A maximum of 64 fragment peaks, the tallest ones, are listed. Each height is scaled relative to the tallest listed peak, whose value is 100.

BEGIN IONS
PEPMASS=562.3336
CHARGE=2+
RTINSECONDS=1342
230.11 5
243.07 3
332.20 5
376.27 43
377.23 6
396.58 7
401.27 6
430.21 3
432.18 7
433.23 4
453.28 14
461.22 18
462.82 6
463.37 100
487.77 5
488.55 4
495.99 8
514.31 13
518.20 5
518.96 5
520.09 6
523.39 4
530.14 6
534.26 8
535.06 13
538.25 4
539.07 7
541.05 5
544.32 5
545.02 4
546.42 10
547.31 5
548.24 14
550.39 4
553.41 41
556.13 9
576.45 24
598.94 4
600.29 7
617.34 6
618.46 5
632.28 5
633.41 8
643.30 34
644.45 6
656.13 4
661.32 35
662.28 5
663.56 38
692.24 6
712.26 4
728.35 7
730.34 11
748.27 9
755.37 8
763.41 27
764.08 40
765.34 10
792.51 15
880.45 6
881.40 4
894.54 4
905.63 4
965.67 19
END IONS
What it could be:
1. FALESISK(+229.16), confident, 99%
Modifications: a TMT 6/10/11-plex tag on K8
Theoretical neutral mass: 1122.6488 Da
From protein: Glutaminase 1 (glsA1, Q8XD23)
Neutral mass: 1122.653 Da
Order taken from the database: F1-A2
Identified fragments:
332.20,b(3)+
376.27,y(1)+
377.23,y(1)+ isotope
453.28,y(6)++
461.22,b(4)+
463.37,y(2)+
548.24,b(5)+
553.41,parent-H2O++
576.45,y(3)+
643.30,b(6)-H2O+
644.45,b(6)-H2O+ isotope
661.32,b(6)+
662.28,b(6)+ isotope
663.56,y(4)+
730.34,b(7)-H2O+
748.27,b(7)+
792.51,y(5)+
905.63,y(6)+

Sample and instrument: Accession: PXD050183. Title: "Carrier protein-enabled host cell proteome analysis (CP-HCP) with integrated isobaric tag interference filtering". Species sampled: Escherichia coli. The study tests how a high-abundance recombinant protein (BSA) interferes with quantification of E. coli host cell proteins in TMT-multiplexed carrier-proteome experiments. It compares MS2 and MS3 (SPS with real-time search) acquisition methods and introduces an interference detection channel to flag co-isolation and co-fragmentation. Conditions of this sample: strain: DH5-alpha; material: cell lysate digest; medium: LB broth. Proteins were subjected to digestion with trypsin. Measured on Orbitrap Fusion (CID). Fragment masses are of low resolution, good to about 0.5 m/z.